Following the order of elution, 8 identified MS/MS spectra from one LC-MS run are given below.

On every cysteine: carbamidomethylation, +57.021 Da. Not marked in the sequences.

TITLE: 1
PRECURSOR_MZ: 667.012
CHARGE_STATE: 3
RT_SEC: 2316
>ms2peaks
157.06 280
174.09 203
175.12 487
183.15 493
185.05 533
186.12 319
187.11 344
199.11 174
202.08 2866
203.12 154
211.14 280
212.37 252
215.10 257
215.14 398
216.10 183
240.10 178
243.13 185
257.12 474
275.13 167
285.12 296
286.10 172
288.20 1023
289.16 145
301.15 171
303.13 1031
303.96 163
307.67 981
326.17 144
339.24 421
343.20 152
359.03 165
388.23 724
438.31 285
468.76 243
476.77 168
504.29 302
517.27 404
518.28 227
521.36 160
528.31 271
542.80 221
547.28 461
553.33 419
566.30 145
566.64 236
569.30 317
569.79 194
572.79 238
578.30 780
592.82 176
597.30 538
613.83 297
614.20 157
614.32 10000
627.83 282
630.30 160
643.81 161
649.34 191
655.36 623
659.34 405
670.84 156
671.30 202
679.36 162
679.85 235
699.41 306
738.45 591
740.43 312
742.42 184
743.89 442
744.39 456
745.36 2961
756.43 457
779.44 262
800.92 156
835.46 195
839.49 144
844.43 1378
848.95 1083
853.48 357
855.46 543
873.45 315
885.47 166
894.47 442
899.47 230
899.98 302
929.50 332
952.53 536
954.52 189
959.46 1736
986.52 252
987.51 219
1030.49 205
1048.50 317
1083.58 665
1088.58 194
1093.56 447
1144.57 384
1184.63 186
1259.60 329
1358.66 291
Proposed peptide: SNTPIKVDGKDVMPEVNR (prob. 0.99)
Matched peaks: 174.09 a2; 175.12 y1; 183.15 int(PI-CO); 185.05 b2-NH3; 186.12 int(GK); 187.11 int(VD-CO); 199.11 int(TP); 202.08 b2; 211.14 int(PI); 215.10 int(VD); 216.10 int(NT); 275.13 a3; 285.12 b3-H2O; 286.10 b3-NH3; 289.16 y2; 301.15 int(DGK); 303.13 b3; 307.67 y5++; 326.17 int(PEV); 339.24 int(PIK); 343.20 int(KVD); 388.23 y3; 438.31 int(PIKV); 517.27 y4; 553.33 int(PIKVD); 566.30 y15+++; 566.64 y15+++ isotope; 569.30 b11-H2O++; 569.79 b11-NH3++; 572.79 y10++; 578.30 b11++; 597.30 y5-NH3; 614.32 y5; 627.83 b12++; 630.30 y11++; 740.43 b7; 743.89 y13++; 744.39 y13++ isotope; 745.36 y6; 844.43 y7; 848.95 y15++; 855.46 b8; 894.47 b9-H2O; 899.47 y16++; 899.98 y16++ isotope; 959.46 y8; 1144.57 y10; 1259.60 y11; 1358.66 y12

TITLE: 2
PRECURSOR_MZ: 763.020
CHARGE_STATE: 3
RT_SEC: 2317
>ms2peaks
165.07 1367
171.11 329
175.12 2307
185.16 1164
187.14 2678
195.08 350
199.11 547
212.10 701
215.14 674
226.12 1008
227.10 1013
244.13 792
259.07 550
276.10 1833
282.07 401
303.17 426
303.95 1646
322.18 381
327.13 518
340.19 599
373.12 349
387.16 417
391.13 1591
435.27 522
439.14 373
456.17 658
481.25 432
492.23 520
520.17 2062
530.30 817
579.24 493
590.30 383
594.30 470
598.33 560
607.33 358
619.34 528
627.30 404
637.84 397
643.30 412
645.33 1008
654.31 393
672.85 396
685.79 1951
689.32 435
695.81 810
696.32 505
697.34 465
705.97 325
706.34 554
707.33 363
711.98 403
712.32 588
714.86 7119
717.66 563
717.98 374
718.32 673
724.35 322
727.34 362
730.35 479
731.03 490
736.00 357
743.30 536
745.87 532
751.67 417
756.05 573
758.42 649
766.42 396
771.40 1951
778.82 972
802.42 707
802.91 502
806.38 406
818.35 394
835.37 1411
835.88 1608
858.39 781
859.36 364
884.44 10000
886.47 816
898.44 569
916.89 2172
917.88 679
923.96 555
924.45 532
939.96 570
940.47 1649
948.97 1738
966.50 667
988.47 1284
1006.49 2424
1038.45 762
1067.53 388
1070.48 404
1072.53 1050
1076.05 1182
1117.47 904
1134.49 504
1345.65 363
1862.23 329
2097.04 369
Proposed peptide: M(ox)QDEPELPGSPEATETRVER (prob. 0.90)
Matched peaks: 175.12 y1; 199.11 int(EP-CO); 212.10 b2-CH4SO; 227.10 int(EP); 259.07 b2-NH3; 276.10 b2; 322.18 y5-NH3++; 327.13 b3-CH4SO; 340.19 int(PEL); 373.12 b3-H2O; 391.13 b3; 456.17 b4-CH4SO; 481.25 y8++; 520.17 b4; 594.30 y10++; 706.34 y13-NH3++; 714.86 y13++; 771.40 y14++; 859.36 b7; 884.44 y16++; 939.96 y17-H2O++; 940.47 y17-NH3++; 948.97 y17++; 1006.49 y18++; 1072.53 y9-H2O

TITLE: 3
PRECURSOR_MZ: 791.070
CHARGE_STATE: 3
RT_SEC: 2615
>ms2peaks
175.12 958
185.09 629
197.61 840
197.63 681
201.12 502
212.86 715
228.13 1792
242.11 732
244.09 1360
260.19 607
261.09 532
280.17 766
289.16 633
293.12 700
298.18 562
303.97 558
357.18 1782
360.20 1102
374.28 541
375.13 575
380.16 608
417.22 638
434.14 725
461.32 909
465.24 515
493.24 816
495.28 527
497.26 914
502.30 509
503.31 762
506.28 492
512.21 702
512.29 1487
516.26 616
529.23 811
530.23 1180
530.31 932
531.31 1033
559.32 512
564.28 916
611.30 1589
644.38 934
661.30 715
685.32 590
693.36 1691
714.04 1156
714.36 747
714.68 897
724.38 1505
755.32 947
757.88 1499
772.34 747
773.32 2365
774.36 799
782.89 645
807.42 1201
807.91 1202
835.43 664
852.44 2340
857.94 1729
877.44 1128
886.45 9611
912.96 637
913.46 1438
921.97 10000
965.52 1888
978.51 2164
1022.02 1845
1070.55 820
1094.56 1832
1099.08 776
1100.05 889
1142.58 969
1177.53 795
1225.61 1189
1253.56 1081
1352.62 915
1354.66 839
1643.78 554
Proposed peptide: SSGPSLAGTVESRPQTPLSEASGR (prob. 0.99)
Matched peaks: 175.12 y1; 242.11 int(SGP); 280.17 int(PSL-H2O); 298.18 int(PSL); 693.36 y13++; 714.04 y21+++; 757.88 y14++; 807.42 y15++; 857.94 y16++; 877.44 y17-H2O++; 886.45 y17++; 912.96 y18-H2O++; 913.46 y18-NH3++; 921.97 y18++; 978.51 y19++; 1022.02 y20++; 1070.55 b22++; 1099.08 y22++; 1142.58 y11

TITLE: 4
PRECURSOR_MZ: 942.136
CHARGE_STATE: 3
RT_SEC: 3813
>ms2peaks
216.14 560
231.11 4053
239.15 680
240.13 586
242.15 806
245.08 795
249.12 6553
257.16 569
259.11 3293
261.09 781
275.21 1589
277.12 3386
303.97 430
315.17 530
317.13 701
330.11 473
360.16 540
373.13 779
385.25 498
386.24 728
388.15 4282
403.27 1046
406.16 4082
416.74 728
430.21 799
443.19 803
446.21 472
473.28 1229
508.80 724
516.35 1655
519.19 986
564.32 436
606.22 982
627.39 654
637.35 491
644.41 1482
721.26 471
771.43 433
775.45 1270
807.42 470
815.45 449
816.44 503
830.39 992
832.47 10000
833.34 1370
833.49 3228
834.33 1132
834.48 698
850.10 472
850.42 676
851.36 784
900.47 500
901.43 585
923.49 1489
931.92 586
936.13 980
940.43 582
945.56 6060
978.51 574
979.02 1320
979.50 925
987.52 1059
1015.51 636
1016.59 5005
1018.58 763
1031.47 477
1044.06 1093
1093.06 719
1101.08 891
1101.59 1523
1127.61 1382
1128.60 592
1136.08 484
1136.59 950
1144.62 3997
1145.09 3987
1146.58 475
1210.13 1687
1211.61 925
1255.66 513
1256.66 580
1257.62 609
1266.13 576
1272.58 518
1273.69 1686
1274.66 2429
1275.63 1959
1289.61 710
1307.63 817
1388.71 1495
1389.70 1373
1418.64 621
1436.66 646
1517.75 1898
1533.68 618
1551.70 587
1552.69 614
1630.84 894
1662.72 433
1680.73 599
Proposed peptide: EFEMSNLQSKIEDEQALGMQLQKK (prob. 0.99)
Matched peaks: 216.14 int(SK); 242.15 int(LQ); 245.08 int(ED); 249.12 a2; 257.16 int(QK); 259.11 b2-H2O; 261.09 int(EM); 275.21 y2; 277.12 b2; 315.17 int(SNL); 317.13 int(GMQ); 373.13 int(DEQ); 385.25 y3-H2O; 386.24 y3-NH3; 388.15 b3-H2O; 403.27 y3; 406.16 b3; 416.74 y7++; 430.21 int(LGMQ); 446.21 int(MSNL); 473.28 y8++; 508.80 y9++; 516.35 y4; 519.19 b4-H2O; 564.32 y10-NH3++; 606.22 b5-H2O; 627.39 y5-NH3; 637.35 y11++; 644.41 y5; 721.26 b6-NH3; 775.45 y6; 807.42 y14-NH3++; 815.45 y7-NH3; 832.47 y7; 833.34 b7-H2O; 834.33 b7-NH3; 850.10 y22+++; 851.36 b7; 923.49 y16++; 931.92 b16-NH3++; 936.13 prec-H2O+++; 940.43 b16++; 945.56 y8; 978.51 y17-H2O++; 979.02 y17-NH3++; 987.52 y17++; 1016.59 y9; 1044.06 y18++; 1101.08 y19++; 1101.59 y19++ isotope; 1127.61 y10-NH3; 1136.08 y20-NH3++; 1136.59 y20-NH3++ isotope; 1144.62 y20++; 1210.13 y21++; 1255.66 y11-H2O; 1256.66 y11-NH3; 1266.13 y22-NH3++; 1273.69 y11; 1274.66 y22++; 1289.61 b11-H2O; 1307.63 b11; 1388.71 y12; 1418.64 b12-H2O; 1436.66 b12; 1517.75 y13; 1533.68 b13-H2O; 1551.70 b13; 1630.84 y14; 1662.72 b14-H2O; 1680.73 b14

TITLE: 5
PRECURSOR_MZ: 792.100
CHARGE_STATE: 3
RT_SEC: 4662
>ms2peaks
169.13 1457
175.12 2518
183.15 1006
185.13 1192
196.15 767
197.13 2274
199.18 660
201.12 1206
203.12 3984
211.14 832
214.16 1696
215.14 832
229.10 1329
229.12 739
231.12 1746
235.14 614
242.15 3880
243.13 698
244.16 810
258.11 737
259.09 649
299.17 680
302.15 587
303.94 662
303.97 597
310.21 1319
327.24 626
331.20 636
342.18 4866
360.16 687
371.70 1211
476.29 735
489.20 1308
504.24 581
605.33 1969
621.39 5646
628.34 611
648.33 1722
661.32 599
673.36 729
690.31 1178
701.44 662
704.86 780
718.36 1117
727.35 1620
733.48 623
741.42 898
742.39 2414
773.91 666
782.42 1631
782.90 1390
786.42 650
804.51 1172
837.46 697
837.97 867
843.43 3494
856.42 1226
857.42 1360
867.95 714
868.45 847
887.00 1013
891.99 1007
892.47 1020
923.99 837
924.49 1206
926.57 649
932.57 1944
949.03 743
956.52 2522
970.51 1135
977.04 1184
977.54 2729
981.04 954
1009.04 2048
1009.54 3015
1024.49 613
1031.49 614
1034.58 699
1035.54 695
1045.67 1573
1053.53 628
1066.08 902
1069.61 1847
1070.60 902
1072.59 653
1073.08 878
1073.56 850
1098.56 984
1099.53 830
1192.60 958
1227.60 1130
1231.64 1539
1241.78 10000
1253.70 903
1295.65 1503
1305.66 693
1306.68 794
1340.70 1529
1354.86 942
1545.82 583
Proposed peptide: MVEEIVKYEALLLTHETSIR (prob. 0.90)
Matched peaks: 175.12 y1; 203.12 a2; 231.12 b2; 360.16 b3; 371.70 y6++; 476.29 y4; 489.20 b4; 605.33 y5; 742.39 y6; 786.42 prec-NH3+++; 837.46 y14++; 837.97 y14++ isotope; 843.43 y7; 887.00 y15++; 956.52 y8; 1035.54 b18-NH3++; 1069.61 y9; 1072.59 y18++; 1192.60 b10; 1253.70 y11; 1305.66 b11; 1545.82 y13

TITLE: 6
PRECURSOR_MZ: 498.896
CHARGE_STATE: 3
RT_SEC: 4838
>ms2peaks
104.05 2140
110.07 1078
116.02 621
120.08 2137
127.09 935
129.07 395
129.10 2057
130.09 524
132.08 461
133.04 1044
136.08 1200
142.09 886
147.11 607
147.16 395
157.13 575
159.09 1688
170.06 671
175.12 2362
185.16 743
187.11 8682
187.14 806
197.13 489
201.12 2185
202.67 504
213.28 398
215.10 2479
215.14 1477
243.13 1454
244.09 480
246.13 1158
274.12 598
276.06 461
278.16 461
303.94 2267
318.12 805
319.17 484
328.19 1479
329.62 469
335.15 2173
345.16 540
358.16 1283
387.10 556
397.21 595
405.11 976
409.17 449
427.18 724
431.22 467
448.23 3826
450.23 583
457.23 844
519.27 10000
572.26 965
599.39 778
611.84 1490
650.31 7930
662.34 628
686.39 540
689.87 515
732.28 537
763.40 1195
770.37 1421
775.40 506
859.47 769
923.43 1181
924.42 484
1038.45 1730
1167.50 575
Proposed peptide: DVIEDCLMALCR (prob. 0.99)
Matched peaks: 104.05 M immonium; 133.04 C(cam) immonium; 175.12 y1; 187.11 a2; 215.10 b2; 215.14 int(IE-CO); 243.13 int(IE); 246.13 int(CL-CO); 274.12 int(CL); 276.06 int(DC); 318.12 y2-NH3; 328.19 b3; 335.15 y2; 345.16 int(ALC); 358.16 int(IED); 387.10 int(EDC-H2O); 405.11 int(EDC); 448.23 y3; 457.23 b4; 519.27 y4; 572.26 b5; 650.31 y5; 732.28 b6; 763.40 y6; 923.43 y7; 1038.45 y8; 1167.50 y9

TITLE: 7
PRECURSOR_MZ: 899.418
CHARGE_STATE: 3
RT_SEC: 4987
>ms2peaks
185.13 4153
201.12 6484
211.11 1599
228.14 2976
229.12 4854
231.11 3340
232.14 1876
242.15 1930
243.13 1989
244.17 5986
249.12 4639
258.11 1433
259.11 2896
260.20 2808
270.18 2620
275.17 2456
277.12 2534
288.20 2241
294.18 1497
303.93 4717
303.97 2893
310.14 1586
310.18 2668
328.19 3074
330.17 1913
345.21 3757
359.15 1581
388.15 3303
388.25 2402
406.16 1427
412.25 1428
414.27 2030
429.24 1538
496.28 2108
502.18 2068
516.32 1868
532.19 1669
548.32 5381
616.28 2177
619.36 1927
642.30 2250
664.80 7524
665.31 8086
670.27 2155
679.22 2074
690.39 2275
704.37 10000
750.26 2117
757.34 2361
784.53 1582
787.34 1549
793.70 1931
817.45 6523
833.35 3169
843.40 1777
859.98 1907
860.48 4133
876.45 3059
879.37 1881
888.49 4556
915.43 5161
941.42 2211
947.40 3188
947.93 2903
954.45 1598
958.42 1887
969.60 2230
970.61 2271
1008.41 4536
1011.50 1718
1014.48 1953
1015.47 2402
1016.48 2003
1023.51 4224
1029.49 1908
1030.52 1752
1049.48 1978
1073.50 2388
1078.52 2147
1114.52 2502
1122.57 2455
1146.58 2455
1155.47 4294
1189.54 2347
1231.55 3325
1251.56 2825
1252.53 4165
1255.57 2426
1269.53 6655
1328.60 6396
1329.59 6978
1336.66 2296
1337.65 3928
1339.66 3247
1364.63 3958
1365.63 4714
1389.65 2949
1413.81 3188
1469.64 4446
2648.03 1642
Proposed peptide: EVVVSVDDDGVISLNFECDQMTPK (prob. 0.99)
Matched peaks: 201.12 a2; 211.11 b2-H2O; 229.12 b2; 244.17 y2; 310.18 b3-H2O; 328.19 b3; 345.21 y3; 496.28 b5-H2O; 843.40 b8; 879.37 y7; 1008.41 y8; 1015.47 b10; 1114.52 b11; 1155.47 y9; 1269.53 y10; 1469.64 y12

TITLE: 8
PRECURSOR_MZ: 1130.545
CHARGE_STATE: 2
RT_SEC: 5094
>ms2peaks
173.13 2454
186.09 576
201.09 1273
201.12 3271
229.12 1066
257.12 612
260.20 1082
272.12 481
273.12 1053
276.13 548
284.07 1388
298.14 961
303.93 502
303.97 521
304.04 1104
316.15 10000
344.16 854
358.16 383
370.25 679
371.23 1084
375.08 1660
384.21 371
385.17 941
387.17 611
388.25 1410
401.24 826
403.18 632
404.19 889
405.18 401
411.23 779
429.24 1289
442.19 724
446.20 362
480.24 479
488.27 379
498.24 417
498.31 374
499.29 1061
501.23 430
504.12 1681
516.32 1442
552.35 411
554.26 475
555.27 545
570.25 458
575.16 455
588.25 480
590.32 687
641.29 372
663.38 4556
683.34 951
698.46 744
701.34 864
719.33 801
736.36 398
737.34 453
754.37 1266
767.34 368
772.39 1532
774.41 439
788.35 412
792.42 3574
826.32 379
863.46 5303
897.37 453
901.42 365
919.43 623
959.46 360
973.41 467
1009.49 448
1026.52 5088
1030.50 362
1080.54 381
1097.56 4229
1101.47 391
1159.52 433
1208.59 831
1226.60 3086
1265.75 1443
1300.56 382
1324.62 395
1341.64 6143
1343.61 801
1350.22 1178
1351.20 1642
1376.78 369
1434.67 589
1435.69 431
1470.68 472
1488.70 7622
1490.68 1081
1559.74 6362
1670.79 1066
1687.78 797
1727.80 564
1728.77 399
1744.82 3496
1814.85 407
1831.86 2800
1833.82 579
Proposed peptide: SLDLSGQAFDEAYAEFQQLK (prob. 0.99)
Matched peaks: 173.13 a2; 186.09 int(GQ); 201.09 int(EA); 201.12 b2; 229.12 int(LD); 257.12 int(QQ); 260.20 y2; 273.12 int(SGQ); 276.13 int(FQ); 298.14 b3-H2O; 316.15 b3; 344.16 int(SGQA); 370.25 y3-H2O; 371.23 y3-NH3; 388.25 y3; 401.24 a4; 404.19 int(FQQ); 411.23 b4-H2O; 429.24 b4; 499.29 y4-NH3; 516.32 y4; 555.27 b6-H2O; 663.38 y5; 683.34 b7-H2O; 701.34 b7; 754.37 b8-H2O; 772.39 b8; 774.41 y6-H2O; 792.42 y6; 863.46 y7; 1009.49 y8-NH3; 1026.52 y8; 1080.54 y9-NH3; 1097.56 y9; 1208.59 y10-H2O; 1226.60 y10; 1324.62 y11-NH3; 1341.64 y11; 1470.68 y12-H2O; 1488.70 y12; 1559.74 y13; 1670.79 y14-NH3; 1687.78 y14; 1727.80 y15-NH3; 1744.82 y15; 1831.86 y16

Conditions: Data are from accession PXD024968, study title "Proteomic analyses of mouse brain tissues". Species of origin: Mus musculus. Protease for the digest: trypsin. The peptide ions were fragmented by HCD; the mass spectrometer was Q Exactive HF.